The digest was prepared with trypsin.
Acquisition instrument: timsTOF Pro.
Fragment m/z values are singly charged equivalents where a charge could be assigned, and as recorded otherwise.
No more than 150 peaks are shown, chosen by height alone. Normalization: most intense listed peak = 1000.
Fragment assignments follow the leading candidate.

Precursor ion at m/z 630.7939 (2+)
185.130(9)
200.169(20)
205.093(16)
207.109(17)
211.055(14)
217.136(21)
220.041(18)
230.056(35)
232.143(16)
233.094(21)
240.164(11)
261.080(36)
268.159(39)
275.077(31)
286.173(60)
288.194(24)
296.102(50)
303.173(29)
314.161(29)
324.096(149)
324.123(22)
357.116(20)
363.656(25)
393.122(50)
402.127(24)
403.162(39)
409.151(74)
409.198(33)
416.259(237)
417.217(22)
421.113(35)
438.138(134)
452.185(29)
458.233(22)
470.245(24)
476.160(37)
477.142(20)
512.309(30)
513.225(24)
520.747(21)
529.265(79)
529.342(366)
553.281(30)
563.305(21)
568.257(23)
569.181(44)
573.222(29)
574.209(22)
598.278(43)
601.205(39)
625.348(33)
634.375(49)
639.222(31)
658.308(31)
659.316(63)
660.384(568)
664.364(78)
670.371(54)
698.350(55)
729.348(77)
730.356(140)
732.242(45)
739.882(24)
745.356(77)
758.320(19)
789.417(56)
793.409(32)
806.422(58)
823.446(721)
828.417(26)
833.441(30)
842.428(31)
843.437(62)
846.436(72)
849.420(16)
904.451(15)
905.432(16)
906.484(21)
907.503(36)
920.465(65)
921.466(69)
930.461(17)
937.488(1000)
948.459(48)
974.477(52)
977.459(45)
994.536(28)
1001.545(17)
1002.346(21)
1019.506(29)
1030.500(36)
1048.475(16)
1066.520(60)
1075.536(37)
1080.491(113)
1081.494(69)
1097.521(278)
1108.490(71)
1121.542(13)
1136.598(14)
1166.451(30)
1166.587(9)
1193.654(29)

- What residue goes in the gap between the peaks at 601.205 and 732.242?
  The residue matching the gap of 131.037 is methionine (M), residue mass 131.040.

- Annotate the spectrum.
  303.17 is y2, 416.26 is y3, 529.34 is y4, 660.38 is y5, 823.45 is y6, 937.49 is y7, 1097.52 is y8, 324.10 is b2, 438.14 is b3, 601.21 is b4, 732.24 is b5, 512.31 is y4-NH3, 806.42 is y6-NH3, 920.47 is y7-NH3, 1080.49 is y8-NH3, 421.11 is b3-NH3, 296.10 is a2, 275.08 is int C(cam)N, 409.15 is int NYM, 569.18 is int C(cam)NYM, 921.47 is y7-NH3 13C, 1081.49 is y8-NH3 13C

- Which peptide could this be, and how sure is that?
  {"YC(cam)NYMILQR": "confident"}

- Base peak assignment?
  That peak, m/z 937.488, is y7: the last 7 residues (NYMILQR), charge 1+.

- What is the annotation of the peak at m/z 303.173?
  The annotation at m/z 303.173 is y2, which stands for the last 2 residues (QR), charge 1+.